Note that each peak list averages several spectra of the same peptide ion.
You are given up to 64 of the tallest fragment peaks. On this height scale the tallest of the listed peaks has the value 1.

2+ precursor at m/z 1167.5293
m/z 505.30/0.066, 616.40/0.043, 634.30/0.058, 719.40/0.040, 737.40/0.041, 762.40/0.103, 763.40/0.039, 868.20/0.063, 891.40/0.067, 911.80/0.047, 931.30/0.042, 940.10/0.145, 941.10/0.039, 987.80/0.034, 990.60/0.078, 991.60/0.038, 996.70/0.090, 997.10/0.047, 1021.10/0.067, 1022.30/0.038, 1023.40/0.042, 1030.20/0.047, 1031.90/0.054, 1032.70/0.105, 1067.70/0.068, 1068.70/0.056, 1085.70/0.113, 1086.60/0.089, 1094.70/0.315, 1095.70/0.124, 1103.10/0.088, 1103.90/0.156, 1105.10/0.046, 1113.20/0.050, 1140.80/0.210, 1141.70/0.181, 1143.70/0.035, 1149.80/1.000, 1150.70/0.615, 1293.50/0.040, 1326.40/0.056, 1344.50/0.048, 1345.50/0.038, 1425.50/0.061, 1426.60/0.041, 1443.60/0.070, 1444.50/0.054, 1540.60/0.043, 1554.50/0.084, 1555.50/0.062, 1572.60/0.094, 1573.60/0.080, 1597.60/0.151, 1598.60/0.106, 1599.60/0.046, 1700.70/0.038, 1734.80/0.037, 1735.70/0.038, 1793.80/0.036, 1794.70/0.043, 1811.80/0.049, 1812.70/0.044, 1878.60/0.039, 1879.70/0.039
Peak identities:
505.30: y4
634.30: y5 +E
762.40: y6 +K
891.40: y7 +E
990.60: y8 +V
1293.50: y11 +SSE
1540.60: y13 +SC[Carbamidomethyl]
1597.60: y14 +G
1734.80: y15 +H
940.10: y17²⁺ +GS
996.70: y18²⁺ +L
1031.90: y19²⁺ +A
1067.70: y20²⁺ +A
1103.10: y21²⁺ +A
737.40: b8
1344.50: b14
1443.60: b15 +V
1572.60: b16 +E
1700.70: b17 +K
1094.70: b21²⁺
719.40: b8-H2O
1023.40: b11-H2O
1425.50: b15-H2O
1554.50: b16-H2O
1811.80: b18-H2O
1085.70: b21-H2O²⁺
763.40: y6 13C
991.60: y8 13C
1345.50: b14 13C
1444.50: b15 13C
1555.50: b16-H2O 13C
1573.60: b16 13C
1598.60: y14 13C
1735.70: y15 13C
Ranked matches:
1. EAAALGSHGSC[Carbamidomethyl]SSEVEKETQEK [99%]
PTMs: carbamidomethylation on C11 | Monoisotopic mass: 2333.0441 Da | Matched intensity: 42%

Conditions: Sample species: Rattus norvegicus. The peptide ions were fragmented by CID. The fragment scans are low resolution (about ±0.5 m/z).